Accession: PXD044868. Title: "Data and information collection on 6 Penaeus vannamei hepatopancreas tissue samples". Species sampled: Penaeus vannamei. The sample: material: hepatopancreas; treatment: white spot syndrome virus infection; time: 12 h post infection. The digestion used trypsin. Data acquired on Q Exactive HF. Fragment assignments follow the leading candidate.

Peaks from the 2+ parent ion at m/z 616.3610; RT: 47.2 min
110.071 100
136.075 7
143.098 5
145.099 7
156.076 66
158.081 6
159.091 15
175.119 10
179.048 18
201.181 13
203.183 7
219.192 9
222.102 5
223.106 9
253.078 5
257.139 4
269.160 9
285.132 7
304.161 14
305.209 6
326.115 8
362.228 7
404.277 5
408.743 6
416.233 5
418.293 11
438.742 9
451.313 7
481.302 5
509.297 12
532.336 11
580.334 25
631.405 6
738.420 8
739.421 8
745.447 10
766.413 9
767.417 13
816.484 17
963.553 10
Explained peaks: 156.076: y1 | 269.160: y2 | 418.293: b1 | 532.336: b2 | 631.405: b3 | 745.447: b4 | 816.484: b5 | 963.553: b6 | 110.071: immonium H | 305.209: tag ion
Rank 1: [iTRAQ8plex]-LNVNAFLH
Chance of being right: 99%
Other contenders: none close
Elemental formula: C50[13C]7H90N15[15N]O14; Theoretical neutral mass: 1230.7028 Da; Mass error: +3.8 ppm; Cleavages seen: 7 of 7; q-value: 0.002; Observed mass: 1230.707 Da; Specificity: one end was not made by the enzyme; Stretches of unproven order: none